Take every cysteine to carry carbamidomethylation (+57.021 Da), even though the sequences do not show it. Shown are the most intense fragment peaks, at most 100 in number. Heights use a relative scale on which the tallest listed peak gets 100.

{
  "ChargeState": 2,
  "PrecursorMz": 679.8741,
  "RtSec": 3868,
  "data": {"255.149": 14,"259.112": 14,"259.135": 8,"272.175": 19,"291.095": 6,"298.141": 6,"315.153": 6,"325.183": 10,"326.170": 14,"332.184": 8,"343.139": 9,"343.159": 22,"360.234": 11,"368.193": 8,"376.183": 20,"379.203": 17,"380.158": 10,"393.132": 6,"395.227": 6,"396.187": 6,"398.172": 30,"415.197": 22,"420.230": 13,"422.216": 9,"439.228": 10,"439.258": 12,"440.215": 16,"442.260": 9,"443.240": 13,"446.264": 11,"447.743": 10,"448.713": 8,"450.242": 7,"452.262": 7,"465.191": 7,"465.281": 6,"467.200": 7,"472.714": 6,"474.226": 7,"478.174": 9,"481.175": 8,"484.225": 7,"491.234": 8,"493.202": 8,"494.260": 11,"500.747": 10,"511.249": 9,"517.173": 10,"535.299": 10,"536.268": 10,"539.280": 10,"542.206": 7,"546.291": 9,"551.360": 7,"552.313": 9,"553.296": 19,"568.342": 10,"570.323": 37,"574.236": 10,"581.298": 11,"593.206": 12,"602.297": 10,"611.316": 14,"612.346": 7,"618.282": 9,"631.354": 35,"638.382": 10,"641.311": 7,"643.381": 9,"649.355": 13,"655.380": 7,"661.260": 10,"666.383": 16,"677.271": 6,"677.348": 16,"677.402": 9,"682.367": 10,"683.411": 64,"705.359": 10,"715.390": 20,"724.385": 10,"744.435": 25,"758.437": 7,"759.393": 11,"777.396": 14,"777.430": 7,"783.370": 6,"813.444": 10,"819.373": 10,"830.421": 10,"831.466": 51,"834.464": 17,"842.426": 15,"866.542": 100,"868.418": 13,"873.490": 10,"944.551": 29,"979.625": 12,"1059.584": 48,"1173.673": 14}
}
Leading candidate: WLDLSINALTGR
Confidence: 99%
Close rivals: -
Mass error: -1.3 ppm; Intensity explained: 19%; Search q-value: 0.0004; Observed mass: 1357.734 Da; Order not shown by the fragments: W1-L2, L9-R12
What each peak is: a2 at 272.18 | b3 at 415.20 | y4 at 446.26 | y6 at 631.35 | y7 at 744.44 | y8-H2O at 813.44 | y8 at 831.47 | b7 at 842.43 | y9 at 944.55 | y10 at 1059.58

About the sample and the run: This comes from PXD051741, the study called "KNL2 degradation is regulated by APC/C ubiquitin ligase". The sample originates from Arabidopsis thaliana. Protein cleavage by trypsin. The experiment used maXis as its mass spectrometer.